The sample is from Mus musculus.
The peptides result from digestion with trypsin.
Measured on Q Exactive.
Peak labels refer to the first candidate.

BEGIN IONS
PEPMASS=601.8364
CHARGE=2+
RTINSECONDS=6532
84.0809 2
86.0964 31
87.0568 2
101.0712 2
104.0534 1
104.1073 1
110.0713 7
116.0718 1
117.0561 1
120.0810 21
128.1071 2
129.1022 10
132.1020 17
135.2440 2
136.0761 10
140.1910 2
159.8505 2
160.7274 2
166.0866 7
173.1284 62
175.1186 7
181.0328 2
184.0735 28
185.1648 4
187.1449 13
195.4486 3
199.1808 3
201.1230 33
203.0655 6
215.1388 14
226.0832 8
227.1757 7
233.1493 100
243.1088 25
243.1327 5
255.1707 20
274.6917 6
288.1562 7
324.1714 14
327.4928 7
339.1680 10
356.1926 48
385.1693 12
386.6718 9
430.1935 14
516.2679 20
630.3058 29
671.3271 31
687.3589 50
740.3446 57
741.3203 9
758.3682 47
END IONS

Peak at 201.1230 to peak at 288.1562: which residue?
Gap of 87.0332 observed, consistent with residue mass 87.0320 for serine (S).

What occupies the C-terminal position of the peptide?
L/I (leucine or isoleucine).

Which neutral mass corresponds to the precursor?
The neutral mass is 1201.658 Da, from (m/z − 1.00728) × 2.

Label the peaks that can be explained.
y1 +L (132.10), y2 +T (233.15), b2 +SL (201.12), b3 +S (288.16), b5 +DL (516.27), b6 +N (630.31), b7 +Q (758.37), y2-H2O (215.14), b4-H2O (385.17), a2 (173.13), internal SD (203.07), internal NQ (243.11), internal LNQ (356.19), internal SDLN (430.19), immonium L/I (86.10), immonium N (87.06), immonium Q (101.07)

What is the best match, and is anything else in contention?
SLSDLNQLVTL (prob. 0.99)

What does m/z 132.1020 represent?
m/z 132.1020 corresponds to y1, i.e. the last residue (L), charge 1+.

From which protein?
Extracellular matrix protein 2 (Ecm2, Q5FW85), residues 404 to 414.

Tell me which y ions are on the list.
y1 and y2.

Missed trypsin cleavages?
Missed sites: 0.